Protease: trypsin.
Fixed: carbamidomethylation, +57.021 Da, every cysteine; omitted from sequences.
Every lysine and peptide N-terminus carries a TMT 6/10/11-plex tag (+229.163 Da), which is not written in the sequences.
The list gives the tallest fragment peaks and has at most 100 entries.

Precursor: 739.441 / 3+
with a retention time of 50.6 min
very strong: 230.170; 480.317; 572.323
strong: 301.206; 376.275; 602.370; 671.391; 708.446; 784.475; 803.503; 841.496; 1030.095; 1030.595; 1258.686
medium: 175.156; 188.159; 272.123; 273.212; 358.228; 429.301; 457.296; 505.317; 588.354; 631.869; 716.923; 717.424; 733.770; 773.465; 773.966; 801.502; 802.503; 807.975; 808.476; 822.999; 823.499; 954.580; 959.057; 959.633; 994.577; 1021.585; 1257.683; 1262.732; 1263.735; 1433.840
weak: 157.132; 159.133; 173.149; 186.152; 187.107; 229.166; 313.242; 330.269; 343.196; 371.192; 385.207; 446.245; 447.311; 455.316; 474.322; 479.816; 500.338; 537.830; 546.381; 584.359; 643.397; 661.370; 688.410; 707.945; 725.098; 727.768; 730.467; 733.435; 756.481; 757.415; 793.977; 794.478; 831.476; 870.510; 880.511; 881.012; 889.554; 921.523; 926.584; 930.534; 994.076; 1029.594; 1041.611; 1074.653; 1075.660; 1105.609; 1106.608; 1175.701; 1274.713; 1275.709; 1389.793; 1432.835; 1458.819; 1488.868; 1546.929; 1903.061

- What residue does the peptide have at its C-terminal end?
  It is lysine (K).

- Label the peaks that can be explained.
  230.170: tag ion, 272.123: internal GVD, 273.212: a1, 301.206: b1, 358.228: b2, 371.192: internal GVDV, 376.275: y1, 385.207: internal DVLG, 429.301: a3, 455.316: internal KP, 457.296: b3, 480.317: y4^2, 505.317: y2, 537.830: y5^2, 572.323: b4, 584.359: y3-18, 588.354: y6^2, 602.370: y3, 631.869: y7^2, 643.397: a5, 661.370: internal STDK, 671.391: b5, 688.410: y8^2, 716.923: y9^2, 717.424: y9^2 13C, 733.435: parent-18^3, 733.770: parent-17^3, 756.481: a6, 773.465: y10^2, 773.966: y10^2 13C, 784.475: b6, 807.975: b12^2, 822.999: y11^2, 841.496: b7, 880.511: y12^2, 881.012: y12^2 13C, 926.584: a8, 954.580: b8, 959.633: y4, 1041.611: b9, 1074.653: y5, 1075.660: y5 13C, 1175.701: y6, 1257.683: b11, 1258.686: b11 13C, 1262.732: y7, 1263.735: y7 13C, 1432.835: y9, 1433.840: y9 13C

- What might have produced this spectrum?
  AGVDVLGISTDKPEK
Reliability: near certain

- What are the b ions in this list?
  b1, b2, b3, b4, b5, b6, b7, b8, b9, b11 and b12.

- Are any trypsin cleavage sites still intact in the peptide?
  Missed cleavages: none.

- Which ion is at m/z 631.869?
  The peak at m/z 631.869 is the ion y7^2, which here means the last 7 residues (STDKPEK), charge 2+.